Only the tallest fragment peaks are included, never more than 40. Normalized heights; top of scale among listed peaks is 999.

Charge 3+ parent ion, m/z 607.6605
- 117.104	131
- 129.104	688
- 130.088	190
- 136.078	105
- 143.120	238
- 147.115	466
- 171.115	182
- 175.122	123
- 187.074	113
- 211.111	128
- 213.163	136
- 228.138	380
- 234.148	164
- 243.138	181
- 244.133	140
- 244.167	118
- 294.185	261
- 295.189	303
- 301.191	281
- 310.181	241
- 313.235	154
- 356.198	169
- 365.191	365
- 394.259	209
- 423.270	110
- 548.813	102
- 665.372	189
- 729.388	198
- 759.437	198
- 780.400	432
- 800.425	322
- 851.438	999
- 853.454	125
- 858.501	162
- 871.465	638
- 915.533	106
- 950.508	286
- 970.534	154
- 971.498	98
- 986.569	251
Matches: {"LKATEADAAVADNQLYK": "high, 99%"}
Mods: none
Molecular formula: C79H129N21O28
Theoretical neutral mass: 1819.9316 Da
Matched intensity: 61%
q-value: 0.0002
From protein: Chromosome partition protein Smc (smc, A0A2X0QQ28)
Protein's organism: Brochothrix thermosphacta
Assignments: y1-H2O at 129.104 | y1-NH3 at 130.088 | immonium Y at 136.078 | AV-CO internal at 143.120 | y1 at 147.115 | AV internal at 171.115 | AD internal at 187.074 | KAT internal at 301.191 | y2 at 310.181 | y3 at 423.270 | y5 at 665.372 | b7 at 729.388 | y6 at 780.400 | b8 at 800.425 | y7 at 851.438 | b9-H2O at 853.454 | b9 at 871.465 | y8 at 950.508 | b10 at 970.534
Probable second peptide in the scan: VQQVVEAAIEK [z=2] - b2 at 228.138 | b3 at 356.198 | y7 at 759.437 | y8 at 858.501 | y9 at 986.569

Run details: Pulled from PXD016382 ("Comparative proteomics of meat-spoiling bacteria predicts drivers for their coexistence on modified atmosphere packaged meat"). Recorded for this sample: material: bacterial cells; medium: meat simulation medium; time: exponential growth phase. The enzyme used for digestion was trypsin. Mass spectrometer Q Exactive HF-X, fragmentation HCD.